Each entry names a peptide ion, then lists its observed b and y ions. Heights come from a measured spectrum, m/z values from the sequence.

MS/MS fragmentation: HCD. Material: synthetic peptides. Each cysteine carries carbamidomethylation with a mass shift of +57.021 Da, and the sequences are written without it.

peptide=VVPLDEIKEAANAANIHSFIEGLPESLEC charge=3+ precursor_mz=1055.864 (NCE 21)
179.0485 193 y1
199.1441 68 b2
308.0911 178 y2
421.1751 62 y3
508.2072 90 y4
675.8668 22 b13 2+
734.3026 999 y6
766.4345 27 b7
768.4069 30 b15 2+
893.4783 24 b17 2+
904.4081 52 y8
1010.5286 50 b19 2+
1033.4507 72 y9
1067.0706 94 b20 2+
1131.5919 109 b21 2+
1146.5347 24 y10
1160.1027 59 b22 2+
1216.6447 951 b23 2+
1321.6420 29 y24 2+
1329.6923 102 b25 2+
1373.2084 59 b26 2+
1421.7634 70 b14
1429.7504 144 b27 2+
1484.2239 69 y27 2+
1494.2716 79 b28 2+

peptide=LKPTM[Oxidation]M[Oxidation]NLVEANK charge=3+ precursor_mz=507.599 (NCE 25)
147.1128 38 y1
231.1214 3 y4 2+
242.1863 308 b2
261.1557 59 y2
280.6556 46 y5 2+
294.1647 11 b5 2+
332.1928 121 y3
337.1976 16 y6 2+
367.6824 14 b6 2+
394.2191 4 y7 2+
424.7039 140 b7 2+
440.2867 3 b4
461.2354 474 y4
481.2459 135 b8 2+
530.7801 17 b9 2+
541.2545 30 y9 2+
560.3038 797 y5
587.3221 15 b5
591.7783 26 y10 2+
595.3014 12 b10 2+
630.8199 8 b11 2+
640.3047 999 y11 2+
673.3879 77 y6
704.3522 93 y12 2+
734.3575 10 b6
787.4308 40 y7
848.4005 138 b7
934.4662 12 y8
961.4846 59 b8
1060.5530 3 b9
1081.5016 6 y9
1182.5493 3 y10

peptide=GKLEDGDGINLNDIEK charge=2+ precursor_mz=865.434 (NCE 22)
147.1128 152 y1
186.1237 252 b2
276.1554 225 y2
299.2078 138 b3
389.2395 211 y3
428.2504 182 b4
504.2664 75 y4
543.2773 999 b5
600.2988 48 b6
618.3093 190 y5
671.3177 61 b13 2+
715.3257 570 b7
716.3336 92 y13 2+
731.3934 52 y6
772.3472 52 b8
772.8755 273 y14 2+
792.3810 103 b15 2+
836.9230 100 y15 2+
845.4363 433 y7
885.4312 311 b9
958.5204 56 y8
999.4742 71 b10
1015.5419 550 y9
1112.5582 137 b11
1130.5688 78 y10
1187.5902 895 y11
1226.6012 45 b12
1302.6172 226 y12
1341.6281 184 b13
1431.6598 236 y13
1454.7122 157 b14
1544.7439 175 y14
1583.7548 131 b15